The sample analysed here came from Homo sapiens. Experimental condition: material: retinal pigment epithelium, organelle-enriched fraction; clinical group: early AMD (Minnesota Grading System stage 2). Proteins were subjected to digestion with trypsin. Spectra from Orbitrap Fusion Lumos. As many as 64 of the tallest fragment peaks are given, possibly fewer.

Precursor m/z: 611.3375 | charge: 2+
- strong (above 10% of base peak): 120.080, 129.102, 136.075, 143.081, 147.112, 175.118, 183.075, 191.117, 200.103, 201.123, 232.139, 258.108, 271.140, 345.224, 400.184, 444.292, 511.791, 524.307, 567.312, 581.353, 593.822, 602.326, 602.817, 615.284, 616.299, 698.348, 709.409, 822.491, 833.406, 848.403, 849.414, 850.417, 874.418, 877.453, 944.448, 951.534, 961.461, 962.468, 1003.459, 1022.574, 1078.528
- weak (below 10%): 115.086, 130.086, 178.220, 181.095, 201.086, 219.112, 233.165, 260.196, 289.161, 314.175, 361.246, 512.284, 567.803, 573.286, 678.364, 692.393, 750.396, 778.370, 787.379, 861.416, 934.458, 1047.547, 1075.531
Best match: AQAELQHVLGR (secure)
Modifications: none
Formula: C52H88N18O16
Precursor error: -1.7 ppm
Cleavages seen: 9 of 10
From protein: Sphingomyelin phosphodiesterase 2 (SMPD2, O60906)
Residues: 385-395
Stretches of unproven order: A1-Q2
What each peak is:
y1: 175.12
y2: 232.14
y3: 345.22
y4: 444.29
y5: 581.35
y6: 709.41
y7: 822.49
y8: 951.53
y9: 1022.57
y9(2+): 511.79
b2: 200.10
b3: 271.14
b4: 400.18
b8: 877.45
b10: 1047.55
y10-17(2+): 567.31
b2-17: 183.08
precursor-18(2+): 602.33
precursor-17(2+): 602.82
internal AE: 201.09